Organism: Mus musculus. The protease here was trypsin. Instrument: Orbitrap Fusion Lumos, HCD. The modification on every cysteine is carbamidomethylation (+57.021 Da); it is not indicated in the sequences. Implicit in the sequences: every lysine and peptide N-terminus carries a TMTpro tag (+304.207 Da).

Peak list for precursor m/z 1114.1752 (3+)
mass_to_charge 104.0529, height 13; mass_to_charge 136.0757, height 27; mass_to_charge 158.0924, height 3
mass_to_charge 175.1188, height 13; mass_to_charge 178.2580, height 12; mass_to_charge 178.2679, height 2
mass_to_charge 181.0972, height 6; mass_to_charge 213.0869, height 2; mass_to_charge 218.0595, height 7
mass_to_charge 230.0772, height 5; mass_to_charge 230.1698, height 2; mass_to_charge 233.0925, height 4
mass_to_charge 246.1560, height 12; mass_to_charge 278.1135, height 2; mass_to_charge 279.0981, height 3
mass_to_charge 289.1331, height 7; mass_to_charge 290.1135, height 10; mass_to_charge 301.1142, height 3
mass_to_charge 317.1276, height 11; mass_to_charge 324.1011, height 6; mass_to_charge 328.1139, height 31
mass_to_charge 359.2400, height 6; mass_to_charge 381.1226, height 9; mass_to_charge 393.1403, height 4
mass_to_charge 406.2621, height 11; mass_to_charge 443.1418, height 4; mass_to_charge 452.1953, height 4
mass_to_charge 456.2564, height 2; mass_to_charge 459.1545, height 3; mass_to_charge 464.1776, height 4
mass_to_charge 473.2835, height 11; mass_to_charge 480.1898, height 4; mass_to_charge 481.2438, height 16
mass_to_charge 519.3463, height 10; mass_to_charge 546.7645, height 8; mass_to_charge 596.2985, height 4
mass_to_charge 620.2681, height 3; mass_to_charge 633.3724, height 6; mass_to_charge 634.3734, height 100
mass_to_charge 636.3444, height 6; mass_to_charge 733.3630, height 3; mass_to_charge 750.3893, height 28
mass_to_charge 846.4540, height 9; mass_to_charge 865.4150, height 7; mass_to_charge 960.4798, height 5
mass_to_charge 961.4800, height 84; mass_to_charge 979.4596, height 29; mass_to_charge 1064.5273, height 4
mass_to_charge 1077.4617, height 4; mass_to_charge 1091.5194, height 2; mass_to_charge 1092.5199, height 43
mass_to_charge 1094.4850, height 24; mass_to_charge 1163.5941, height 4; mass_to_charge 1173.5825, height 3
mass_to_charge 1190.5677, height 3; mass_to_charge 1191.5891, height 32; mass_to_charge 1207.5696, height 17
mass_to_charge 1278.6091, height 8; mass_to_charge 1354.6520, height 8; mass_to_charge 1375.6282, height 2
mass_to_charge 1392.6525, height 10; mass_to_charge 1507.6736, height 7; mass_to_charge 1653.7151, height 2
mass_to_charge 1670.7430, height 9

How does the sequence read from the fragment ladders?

The uncharged mass of the precursor at m/z 1114.1752 (3+) is 3339.504 Da.

For the y series, read from the C-terminus and start from water plus a proton (19.018):
y1 175.1188: +156.1010 = R
y2 246.1560: +71.0372 = A
y3 359.2400: +113.0840 = L/I
y4 473.2835: +114.0435 = N
y5 636.3444: +163.0609 = Y
y6 750.3893: +114.0449 = N
y7 865.4150: +115.0257 = D
y8 979.4596: +114.0446 = N
y9 1094.4850: +115.0254 = D
y10 1207.5696: +113.0846 = L/I
y11 1278.6091: +71.0395 = A
y12 1392.6525: +114.0434 = N
y13 1507.6736: +115.0211 = D
Subtract the last y ion from the whole peptide (MH+): 1832.84 = a gap of unknown composition

b ladder, read from the N-terminal end, beginning with a proton (1.007):
b1 406.2621: +405.2548 = T with the terminal +304.21
b2 519.3463: +113.0842 = L/I
b3 634.3734: +115.0271 = D
b5 846.4540: +212.0806 = possibly D + P (order not shown)
b6 961.4800: +115.0260 = D
b7 1092.5199: +131.0399 = M
b8 1191.5891: +99.0692 = V
b9 1354.6520: +163.0629 = Y

Joining the ladders at b 1354.6520 and y 1507.6736: 479.19 = a gap of unknown composition

Result: TLD[212.0806]DMVY[479.19]DNALDNDNYNLAR, incomplete where a mass is shown. Any L could be I.

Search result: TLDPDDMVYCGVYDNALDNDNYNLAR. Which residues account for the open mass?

PD accounts for the 212.0806 gap (calc. 212.080).
C[+57.0215]GVY accounts for the 479.19 gap (calc. 479.184).
The peptide's calculated mass is 3339.498 Da.

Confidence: 99%
Peak assignments: 175.12 is y1, 246.16 is y2, 359.24 is y3, 473.28 is y4, 636.34 is y5, 750.39 is y6, 865.42 is y7, 979.46 is y8, 1094.49 is y9, 1207.57 is y10, 1278.61 is y11, 1392.65 is y12, 1507.67 is y13, 406.26 is b1, 519.35 is b2, 634.37 is b3, 846.45 is b5, 961.48 is b6, 1092.52 is b7, 1191.59 is b8, 1354.65 is b9, 158.09 is y1-17, 456.26 is y4-17, 733.36 is y6-17, 1077.46 is y9-17, 1375.63 is y12-17, 1653.72 is y14-17, 1173.58 is b8-18, 1064.53 is a7, 1163.59 is a8, 213.09 is int DP, 218.06 is int CG, 230.08 is int DN, 278.11 is int NY, 279.10 is int YD, 301.11 is int DNA, 317.13 is int CGV, 324.10 is int YC, 328.11 is int DPD, 381.12 is int YCG, 393.14 is int YDN, 443.14 is int DPDD, 459.15 is int PDDM, 464.18 is int YDNA, 480.19 is int VYCG, 104.05 is Imm-M, 136.08 is Imm-Y